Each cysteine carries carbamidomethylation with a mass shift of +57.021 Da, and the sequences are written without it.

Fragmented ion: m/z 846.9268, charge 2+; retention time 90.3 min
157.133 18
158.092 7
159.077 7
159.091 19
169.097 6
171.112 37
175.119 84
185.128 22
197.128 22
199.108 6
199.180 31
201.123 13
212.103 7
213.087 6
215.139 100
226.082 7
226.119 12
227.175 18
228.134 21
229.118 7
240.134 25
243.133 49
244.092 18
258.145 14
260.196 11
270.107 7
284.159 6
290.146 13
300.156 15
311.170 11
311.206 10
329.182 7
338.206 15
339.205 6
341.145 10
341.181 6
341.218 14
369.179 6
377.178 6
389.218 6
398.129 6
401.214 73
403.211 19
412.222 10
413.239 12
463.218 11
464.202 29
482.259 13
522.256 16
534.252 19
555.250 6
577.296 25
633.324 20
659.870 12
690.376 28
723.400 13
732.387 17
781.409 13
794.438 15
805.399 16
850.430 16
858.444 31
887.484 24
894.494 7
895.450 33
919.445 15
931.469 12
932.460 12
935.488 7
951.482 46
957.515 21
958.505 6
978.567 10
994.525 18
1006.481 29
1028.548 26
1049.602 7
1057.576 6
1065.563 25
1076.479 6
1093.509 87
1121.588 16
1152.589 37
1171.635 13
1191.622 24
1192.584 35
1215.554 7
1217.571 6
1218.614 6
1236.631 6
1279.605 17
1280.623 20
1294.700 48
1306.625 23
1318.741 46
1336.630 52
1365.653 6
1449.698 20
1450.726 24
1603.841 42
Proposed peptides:
1. VAGTENGITSLQM[Oxidation]DIK [fairly confident, 90%]
Mods: oxidation on M13; Formula: C70H121N19O27S; Precursor error: -0.6 ppm; Intensity explained: 11%; Species: Ruegeria pomeroyi; Order taken from the database: V1-A2, E5-N6, G7-I8, S10-Q12, M13-D14, I15-K16
Fragment annotation: 171.112 is b2, 228.134 is b3, 260.196 is y2, 311.170 is b4-H2O, 329.182 is b4, 522.256 is y4, 850.430 is y7, 887.484 is y8-CH4SO, 951.482 is y8, 1121.588 is y10, 1171.635 is y11-CH4SO, 1218.614 is y11-NH3
Probable second peptide in the scan: EILGSVSSNDILSSDR (2+, m/z 846.42): 175.119 is y1, 243.133 is b2, 290.146 is y2, 377.178 is y3, 413.239 is b4, 577.296 is y5, 690.376 is y6, 805.399 is y7, 919.445 is y8, 1006.481 is y9, 1093.509 is y10, 1192.584 is y11, 1279.605 is y12, 1336.630 is y13

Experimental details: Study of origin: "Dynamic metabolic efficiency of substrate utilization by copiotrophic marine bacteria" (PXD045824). The study covers Alteromonas macleodii and Ruegeria pomeroyi DSS-3. The digestion used trypsin. For these measurements the instrument was Orbitrap Fusion.